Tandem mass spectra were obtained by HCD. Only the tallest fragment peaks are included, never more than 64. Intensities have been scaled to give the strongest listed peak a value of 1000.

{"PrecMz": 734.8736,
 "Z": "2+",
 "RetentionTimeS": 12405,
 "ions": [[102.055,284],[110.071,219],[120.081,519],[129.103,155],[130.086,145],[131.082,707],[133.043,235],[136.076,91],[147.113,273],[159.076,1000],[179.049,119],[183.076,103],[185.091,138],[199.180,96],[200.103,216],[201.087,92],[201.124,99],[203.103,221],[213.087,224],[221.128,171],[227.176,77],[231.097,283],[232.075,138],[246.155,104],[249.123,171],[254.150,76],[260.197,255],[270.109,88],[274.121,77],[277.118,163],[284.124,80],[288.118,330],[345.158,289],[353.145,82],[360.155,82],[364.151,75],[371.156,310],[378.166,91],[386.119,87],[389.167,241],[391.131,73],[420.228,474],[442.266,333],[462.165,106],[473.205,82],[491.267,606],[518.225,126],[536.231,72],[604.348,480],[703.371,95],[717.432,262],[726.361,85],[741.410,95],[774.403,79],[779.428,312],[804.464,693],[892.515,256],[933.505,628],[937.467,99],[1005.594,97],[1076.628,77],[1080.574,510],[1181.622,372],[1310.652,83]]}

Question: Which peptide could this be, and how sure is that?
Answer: SAETFESLLAC(+57.02)LK (almost certain, 99%)

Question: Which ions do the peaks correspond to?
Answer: 102.06 [immonium E]; 120.08 [immonium F]; 129.10 [y1-H2O]; 130.09 [y1-NH3]; 131.08 [a2]; 133.04 [immonium C(cam)]; 147.11 [y1]; 159.08 [b2]; 183.08 [AE-H2O internal]; 199.18 [LL-CO internal]; 201.09 [AE internal]; 201.12 [SL internal]; 203.10 [ET-CO internal]; 213.09 [ET-H2O internal]; 221.13 [TF-CO internal]; 227.18 [LL internal]; 231.10 [ET internal]; 232.08 [AC(+57.02) internal]; 249.12 [TF internal]; 260.20 [y2]; 270.11 [b3-H2O]; 274.12 [C(+57.02)L internal]; 277.12 [FE internal]; 288.12 [b3]; 345.16 [LAC(+57.02) internal]; 360.16 [ETF-H2O internal]; 364.15 [FES internal]; 371.16 [b4-H2O]; 378.17 [ETF internal]; 389.17 [b4]; 420.23 [y3]; 491.27 [y4]; 518.23 [b5-H2O]; 536.23 [b5]; 604.35 [y5]; 717.43 [y6]; 726.36 [prec-NH3^2]; 804.46 [y7]; 933.51 [y8]; 1080.57 [y9]; 1181.62 [y10]

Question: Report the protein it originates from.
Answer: Sister chromatid cohesion protein PDS5 homolog B (PDS5B, Q9NTI5), residues 666 to 678.

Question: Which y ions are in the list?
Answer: y1, y2, y3, y4, y5, y6, y7, y8, y9 and y10.

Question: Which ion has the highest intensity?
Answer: The ion observed at m/z 159.076 is b2. It represents the first 2 residues (SA), charge 1+.

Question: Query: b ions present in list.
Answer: b2, b3, b4 and b5.